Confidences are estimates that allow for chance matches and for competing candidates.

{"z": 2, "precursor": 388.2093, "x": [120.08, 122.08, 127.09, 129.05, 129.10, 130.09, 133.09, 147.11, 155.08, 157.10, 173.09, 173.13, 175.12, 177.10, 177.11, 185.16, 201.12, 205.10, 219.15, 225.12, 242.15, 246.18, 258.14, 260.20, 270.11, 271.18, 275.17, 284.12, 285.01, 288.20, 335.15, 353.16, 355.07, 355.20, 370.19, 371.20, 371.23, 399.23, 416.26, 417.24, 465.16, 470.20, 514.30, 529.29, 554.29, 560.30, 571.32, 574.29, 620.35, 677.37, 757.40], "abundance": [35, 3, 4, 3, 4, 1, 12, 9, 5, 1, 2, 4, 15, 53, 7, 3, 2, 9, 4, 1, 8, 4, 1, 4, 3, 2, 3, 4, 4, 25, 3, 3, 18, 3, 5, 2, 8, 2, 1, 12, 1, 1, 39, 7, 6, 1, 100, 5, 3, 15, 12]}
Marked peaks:
571.32	y5+
177.10	a2+
514.30	y4+
120.08	immonium F
288.20	y2+
175.12	y1+
417.24	y3+
205.10	b2+
554.29	y5-NH3+
155.08	internal GP
127.09	internal GP-CO
284.12	internal GPE
271.18	y2-NH3+
399.23	y3-H2O+
470.20	b5-H2O+
Best hit: GFGPEIR - 98%
Intensity explained: 65% | Backbone bonds with an ion: 5 of 6 | Species: Arabidopsis thaliana | Precursor neutral mass: 774.404 Da

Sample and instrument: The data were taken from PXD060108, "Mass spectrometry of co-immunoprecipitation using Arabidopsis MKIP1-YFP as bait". The sample was obtained from Arabidopsis thaliana. Experimental condition: strain: Col-0; extract: anti-YFP co-immunoprecipitate. Enzyme used for proteolysis: trypsin. The instrument was Q Exactive. Where isotope peaks gave a fragment's charge, it was converted to its singly charged m/z.